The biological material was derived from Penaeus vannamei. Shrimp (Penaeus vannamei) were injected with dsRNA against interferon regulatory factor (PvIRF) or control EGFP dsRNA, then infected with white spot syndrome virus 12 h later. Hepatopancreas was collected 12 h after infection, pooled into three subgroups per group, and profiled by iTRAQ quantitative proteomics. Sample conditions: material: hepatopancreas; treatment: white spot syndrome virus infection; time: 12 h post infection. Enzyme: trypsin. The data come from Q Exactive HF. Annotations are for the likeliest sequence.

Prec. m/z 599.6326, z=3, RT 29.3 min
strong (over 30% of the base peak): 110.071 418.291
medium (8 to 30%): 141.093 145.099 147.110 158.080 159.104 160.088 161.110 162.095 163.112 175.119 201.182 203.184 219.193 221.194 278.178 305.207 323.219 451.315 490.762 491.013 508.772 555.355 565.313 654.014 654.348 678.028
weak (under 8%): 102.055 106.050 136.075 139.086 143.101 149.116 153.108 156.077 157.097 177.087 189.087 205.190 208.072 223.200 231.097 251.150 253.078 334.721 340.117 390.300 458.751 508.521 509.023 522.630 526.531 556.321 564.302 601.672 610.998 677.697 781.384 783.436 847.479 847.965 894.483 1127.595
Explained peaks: none
Ranked matches: no peptide assigned